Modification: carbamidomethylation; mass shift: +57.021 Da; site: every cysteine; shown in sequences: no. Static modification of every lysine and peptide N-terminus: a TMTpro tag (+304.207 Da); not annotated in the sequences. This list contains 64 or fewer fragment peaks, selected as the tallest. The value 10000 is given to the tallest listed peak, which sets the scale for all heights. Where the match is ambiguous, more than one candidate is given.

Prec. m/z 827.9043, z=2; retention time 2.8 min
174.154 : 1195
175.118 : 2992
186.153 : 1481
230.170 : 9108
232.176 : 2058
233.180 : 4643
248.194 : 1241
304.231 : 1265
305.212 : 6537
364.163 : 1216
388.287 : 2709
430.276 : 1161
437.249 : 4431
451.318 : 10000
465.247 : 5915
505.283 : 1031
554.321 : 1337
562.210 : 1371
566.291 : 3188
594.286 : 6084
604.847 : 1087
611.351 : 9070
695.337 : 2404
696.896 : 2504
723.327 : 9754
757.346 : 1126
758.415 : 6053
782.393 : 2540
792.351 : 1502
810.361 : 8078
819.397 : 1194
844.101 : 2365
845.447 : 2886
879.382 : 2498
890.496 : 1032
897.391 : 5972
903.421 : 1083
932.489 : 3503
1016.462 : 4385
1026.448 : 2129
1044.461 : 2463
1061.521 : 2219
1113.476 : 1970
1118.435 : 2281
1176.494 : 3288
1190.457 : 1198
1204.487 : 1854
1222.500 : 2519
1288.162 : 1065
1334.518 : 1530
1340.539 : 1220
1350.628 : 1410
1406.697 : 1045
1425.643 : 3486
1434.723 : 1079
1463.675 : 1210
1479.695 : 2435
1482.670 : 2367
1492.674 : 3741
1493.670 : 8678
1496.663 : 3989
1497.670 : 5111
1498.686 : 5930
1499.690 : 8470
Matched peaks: 305.212 = intact tag | 437.249 = a1 | 451.318 = y1 | 465.247 = b1 | 566.291 = a2 | 594.286 = b2 | 611.351 = y2 | 695.337 = a3 | 723.327 = b3 | 758.415 = y3 | 792.351 = b4-18 | 810.361 = b4 | 819.397 = prec-17^2+ | 845.447 = y4 | 879.382 = b5-18 | 897.391 = b5 | 932.489 = y5 | 1016.462 = a6 | 1026.448 = b6-18 | 1044.461 = b6 | 1061.521 = y6 | 1176.494 = a7 | 1204.487 = b7
Best hit: CEESSFCK
Confidence: 99%
Not ruled out: nothing close
Mods: only the fixed ones
Molecular formula: C57[13C]14H113N13[15N]4O23S2
Calculated monoisotopic mass: 1653.7988 Da
Mass error: -2.9 ppm
Bonds covered: 7 of 7
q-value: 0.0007
Source protein: Neutral alpha-glucosidase AB (GANAB, Q14697)
Location: 41-48
Taxon: Homo sapiens
Peptide ends: one end was not made by the enzyme
Stretches of unproven order: none

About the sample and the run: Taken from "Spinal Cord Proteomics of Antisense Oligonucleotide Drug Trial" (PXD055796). The origin of the sample is Homo sapiens. Sample conditions: run type: fraction series; material: spinal cord tissue; extract: high-pH reversed-phase peptide fraction; fraction: 62. The digest was prepared with trypsin. The measurements used Orbitrap Astral as the mass spectrometer and HCD for fragmentation.